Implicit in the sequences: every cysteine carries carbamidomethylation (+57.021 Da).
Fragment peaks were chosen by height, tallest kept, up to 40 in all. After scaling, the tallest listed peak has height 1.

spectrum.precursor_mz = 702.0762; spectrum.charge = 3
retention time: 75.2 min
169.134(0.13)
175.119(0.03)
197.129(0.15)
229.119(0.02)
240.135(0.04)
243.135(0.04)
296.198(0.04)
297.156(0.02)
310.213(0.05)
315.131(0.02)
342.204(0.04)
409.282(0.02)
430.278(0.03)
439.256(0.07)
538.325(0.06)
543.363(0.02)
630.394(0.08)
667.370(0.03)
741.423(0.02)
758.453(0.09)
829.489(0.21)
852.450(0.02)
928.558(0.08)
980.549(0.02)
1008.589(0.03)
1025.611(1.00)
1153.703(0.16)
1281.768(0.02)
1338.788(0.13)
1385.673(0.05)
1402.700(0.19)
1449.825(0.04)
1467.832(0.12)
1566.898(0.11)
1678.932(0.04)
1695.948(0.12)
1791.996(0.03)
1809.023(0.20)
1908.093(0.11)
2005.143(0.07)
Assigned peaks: 175.119 y1 +R; 430.278 y4 +AIA; 543.363 y5 +I; 630.394 y6 +S; 758.453 y7 +Q; 829.489 y8 +A; 928.558 y9 +V; 1025.611 y10 +P; 1153.703 y11 +K; 1281.768 y12 +Q; 1338.788 y13 +G; 1467.832 y14 +E; 1566.898 y15 +V; 1695.948 y16 +E; 1809.023 y17 +L; 1908.093 y18 +V; 2005.143 y19 +P; 197.129 b2 +VP; 296.198 b3 +V; 409.282 b4 +L; 538.325 b5 +E; 741.423 y7-17; 1008.589 y10-17; 1449.825 y14-18; 1791.996 y17-17; 169.134 a2; 229.119 internal EV; 243.135 internal LE; 310.213 internal PVL; 315.131 internal EGQ; 342.204 internal VLE; 439.256 internal PVLE; 667.370 internal PVLEVE
Leading candidate: VPVLEVEGQKPVAQSIAIAR, probability 0.99
Modified residues: none
Theoretical neutral mass: 2103.2052 Da
Precursor error: +0.8 ppm
Cleavages seen: 17 of 19
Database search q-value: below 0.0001
Neutral mass: 2103.207 Da

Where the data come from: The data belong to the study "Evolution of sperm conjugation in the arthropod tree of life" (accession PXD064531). The sample: organism: Cuerna striata; material: spermatostyles (pooled from several males); extract: SDS-PAGE gel slice, in-gel tryptic digest; fraction: gel slice 4. Digestion protease: trypsin. Data acquired on Orbitrap Fusion Lumos.